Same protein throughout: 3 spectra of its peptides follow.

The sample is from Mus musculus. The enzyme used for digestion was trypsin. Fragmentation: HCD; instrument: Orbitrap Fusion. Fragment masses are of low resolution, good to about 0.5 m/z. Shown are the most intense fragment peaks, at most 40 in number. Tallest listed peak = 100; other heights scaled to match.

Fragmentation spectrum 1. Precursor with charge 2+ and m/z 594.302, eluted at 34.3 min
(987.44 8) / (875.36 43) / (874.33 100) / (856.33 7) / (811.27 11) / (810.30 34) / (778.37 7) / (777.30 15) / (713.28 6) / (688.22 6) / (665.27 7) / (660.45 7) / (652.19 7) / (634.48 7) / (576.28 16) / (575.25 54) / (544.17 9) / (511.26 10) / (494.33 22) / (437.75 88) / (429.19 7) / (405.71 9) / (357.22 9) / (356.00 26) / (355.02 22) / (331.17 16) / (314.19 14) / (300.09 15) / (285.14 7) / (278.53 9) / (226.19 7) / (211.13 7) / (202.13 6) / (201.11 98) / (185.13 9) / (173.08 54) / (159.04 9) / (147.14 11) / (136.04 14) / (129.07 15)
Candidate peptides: {"SLLPSDPM(+15.99)PSK": "99%"}
Fragment matches:
(987.44 8) y9 / (875.36 43) y8 iso1 / (874.33 100) y8 / (856.33 7) y8-H2O / (811.27 11) unknown / (810.30 34) unknown / (778.37 7) y7 iso1 / (777.30 15) y7 / (713.28 6) unknown / (688.22 6) unknown / (665.27 7) unknown / (660.45 7) unknown / (652.19 7) unknown / (634.48 7) unknown / (576.28 16) y5 iso1 / (575.25 54) y5 / (544.17 9) unknown / (511.26 10) unknown / (494.33 22) y9(2+) / (437.75 88) y8(2+) / (429.19 7) unknown / (405.71 9) unknown / (357.22 9) unknown / (356.00 26) unknown / (355.02 22) unknown / (331.17 16) y3 / (314.19 14) b3 / (300.09 15) unknown / (285.14 7) unknown / (278.53 9) unknown / (226.19 7) unknown / (211.13 7) unknown / (202.13 6) unknown / (201.11 98) b2 / (185.13 9) unknown / (173.08 54) a2 / (159.04 9) unknown / (147.14 11) y1 / (136.04 14) unknown / (129.07 15) y1-H2O

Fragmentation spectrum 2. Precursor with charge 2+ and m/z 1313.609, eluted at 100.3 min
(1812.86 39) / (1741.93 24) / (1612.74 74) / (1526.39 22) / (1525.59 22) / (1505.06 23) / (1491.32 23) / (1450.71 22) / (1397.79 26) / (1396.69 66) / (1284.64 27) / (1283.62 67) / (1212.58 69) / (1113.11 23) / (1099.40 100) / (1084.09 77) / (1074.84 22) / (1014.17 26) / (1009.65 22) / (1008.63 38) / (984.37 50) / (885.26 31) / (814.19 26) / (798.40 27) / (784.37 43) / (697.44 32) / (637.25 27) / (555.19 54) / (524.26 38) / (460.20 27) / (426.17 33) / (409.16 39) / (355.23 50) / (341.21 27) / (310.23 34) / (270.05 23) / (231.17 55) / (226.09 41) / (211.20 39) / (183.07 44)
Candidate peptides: {"TENDPQEAESELALDAEFLDVYK": "99%"}
Fragment matches:
(1812.86 39) y16 / (1741.93 24) y15 / (1612.74 74) y14 / (1526.39 22) y13 iso1 / (1525.59 22) y13 / (1505.06 23) unknown / (1491.32 23) unknown / (1450.71 22) unknown / (1397.79 26) y12 iso1 / (1396.69 66) y12 / (1284.64 27) y11 iso1 / (1283.62 67) y11 / (1212.58 69) y10 / (1113.11 23) unknown / (1099.40 100) y9 / (1084.09 77) y19(2+) / (1074.84 22) unknown / (1014.17 26) b9 / (1009.65 22) unknown / (1008.63 38) unknown / (984.37 50) y8 / (885.26 31) b8 / (814.19 26) b7 / (798.40 27) y14-H2O(2+) or y14-NH3(2+) / (784.37 43) y6 / (697.44 32) unknown / (637.25 27) y5 / (555.19 54) unknown / (524.26 38) y4 / (460.20 27) b4 / (426.17 33) unknown / (409.16 39) y3 / (355.23 50) unknown / (341.21 27) unknown / (310.23 34) y2 / (270.05 23) unknown / (231.17 55) b2 / (226.09 41) unknown / (211.20 39) unknown / (183.07 44) unknown

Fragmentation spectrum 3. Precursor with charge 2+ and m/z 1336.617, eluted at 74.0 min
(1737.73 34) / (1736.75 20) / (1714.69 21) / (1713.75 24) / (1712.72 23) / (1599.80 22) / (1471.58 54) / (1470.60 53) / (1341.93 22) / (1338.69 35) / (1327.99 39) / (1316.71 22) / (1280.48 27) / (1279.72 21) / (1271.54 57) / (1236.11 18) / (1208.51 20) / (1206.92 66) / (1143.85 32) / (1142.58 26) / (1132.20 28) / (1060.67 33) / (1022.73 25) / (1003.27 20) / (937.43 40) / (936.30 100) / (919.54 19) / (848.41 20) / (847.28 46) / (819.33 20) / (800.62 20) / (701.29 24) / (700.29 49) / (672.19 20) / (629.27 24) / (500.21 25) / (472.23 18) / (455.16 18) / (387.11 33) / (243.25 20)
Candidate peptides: {"AADELEAFLGGGAPGSRHPGGGDYEEL": "99%"}
Fragment matches:
(1737.73 34) unknown / (1736.75 20) b18 / (1714.69 21) unknown / (1713.75 24) y18 iso1 / (1712.72 23) y18 / (1599.80 22) b17 / (1471.58 54) y14 iso1 / (1470.60 53) y14 / (1341.93 22) unknown / (1338.69 35) b15-H2O / (1327.99 39) parent-H2O(2+) / (1316.71 22) y12 / (1280.48 27) unknown / (1279.72 21) unknown / (1271.54 57) b26(2+) or a14 / (1236.11 18) unknown / (1208.51 20) y24(2+) / (1206.92 66) unknown / (1143.85 32) y23(2+) / (1142.58 26) unknown / (1132.20 28) unknown / (1060.67 33) b23(2+) / (1022.73 25) y21(2+) / (1003.27 20) unknown / (937.43 40) y9 iso1 / (936.30 100) y9 / (919.54 19) unknown / (848.41 20) b8 iso1 / (847.28 46) b8 / (819.33 20) a8 / (800.62 20) b17(2+) / (701.29 24) b7 iso1 / (700.29 49) b7 / (672.19 20) a7 / (629.27 24) b6 / (500.21 25) b5 / (472.23 18) a5 / (455.16 18) unknown / (387.11 33) b4 / (243.25 20) unknown

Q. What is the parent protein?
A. Rab-like protein 6 (Rabl6, Q5U3K5).

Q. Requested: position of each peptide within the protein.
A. TENDPQEAESELALDAEFLDVYK (116-138), SLLPSDPMPSK (467-477), AADELEAFLGGGAPGSRHPGGGDYEEL (699-725).

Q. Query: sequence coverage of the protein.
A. A total of 61 of 725 residues (8%).